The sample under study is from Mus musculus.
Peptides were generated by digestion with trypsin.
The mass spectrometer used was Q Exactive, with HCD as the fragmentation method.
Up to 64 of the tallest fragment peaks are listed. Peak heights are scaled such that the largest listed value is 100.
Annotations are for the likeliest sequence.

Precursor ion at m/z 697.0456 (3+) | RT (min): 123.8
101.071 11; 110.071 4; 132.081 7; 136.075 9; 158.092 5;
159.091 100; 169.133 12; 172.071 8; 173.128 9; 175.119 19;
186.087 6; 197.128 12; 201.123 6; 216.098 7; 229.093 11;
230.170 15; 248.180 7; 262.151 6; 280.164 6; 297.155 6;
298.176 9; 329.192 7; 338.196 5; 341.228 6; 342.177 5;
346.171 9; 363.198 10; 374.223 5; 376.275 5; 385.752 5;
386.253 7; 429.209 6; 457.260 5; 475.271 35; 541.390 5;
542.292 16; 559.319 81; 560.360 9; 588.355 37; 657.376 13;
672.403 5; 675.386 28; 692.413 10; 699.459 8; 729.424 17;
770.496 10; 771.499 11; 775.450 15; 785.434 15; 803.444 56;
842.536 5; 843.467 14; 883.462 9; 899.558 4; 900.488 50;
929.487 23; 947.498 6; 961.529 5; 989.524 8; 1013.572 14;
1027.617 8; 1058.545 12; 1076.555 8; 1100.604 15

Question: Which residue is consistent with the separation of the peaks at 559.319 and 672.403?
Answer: Delta = 113.084; match: leucine or isoleucine (L/I) (residue mass 113.084).

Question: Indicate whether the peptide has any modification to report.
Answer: Yes, the peptide has a TMT 6/10/11-plex tag on the N-terminus.

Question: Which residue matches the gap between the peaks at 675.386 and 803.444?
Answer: Observed difference: 128.058. Matching residue: glutamine (Q). Residue mass: 128.059.

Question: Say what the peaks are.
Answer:
m/z 175.119: y1
m/z 262.151: y2
m/z 363.198: y3
m/z 559.319: y5
m/z 280.164: y5²⁺
m/z 672.403: y6
m/z 729.424: y7
m/z 843.467: y8
m/z 900.488: y9
m/z 1013.572: y10
m/z 1100.604: y11
m/z 374.223: b2
m/z 475.271: b3
m/z 588.355: b4
m/z 675.386: b5
m/z 803.444: b6
m/z 989.524: b7
m/z 1076.555: b8
m/z 158.092: y1-NH3
m/z 346.171: y3-NH3
m/z 542.292: y5-NH3
m/z 883.462: y9-NH3
m/z 457.260: b3-H2O
m/z 657.376: b5-H2O
m/z 785.434: b6-H2O
m/z 1058.545: b8-H2O
m/z 560.360: a4
m/z 775.450: a6
m/z 961.529: a7
m/z 169.133: internal-PV-CO
m/z 172.071: internal-GN
m/z 173.128: internal-LS-CO
m/z 197.128: internal-PV
m/z 201.123: internal-LS
m/z 216.098: internal-SQ
m/z 229.093: internal-GNG
m/z 298.176: internal-PVT
m/z 342.177: internal-LGNG
m/z 101.071: imm. Q
m/z 159.091: imm. W
m/z 230.170: whole tag

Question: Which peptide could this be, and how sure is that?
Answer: [TMT6plex]-GSTLSQWSLGNGIPVTSR
Probability correct: 0.99

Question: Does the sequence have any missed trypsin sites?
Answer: No missed cleavages.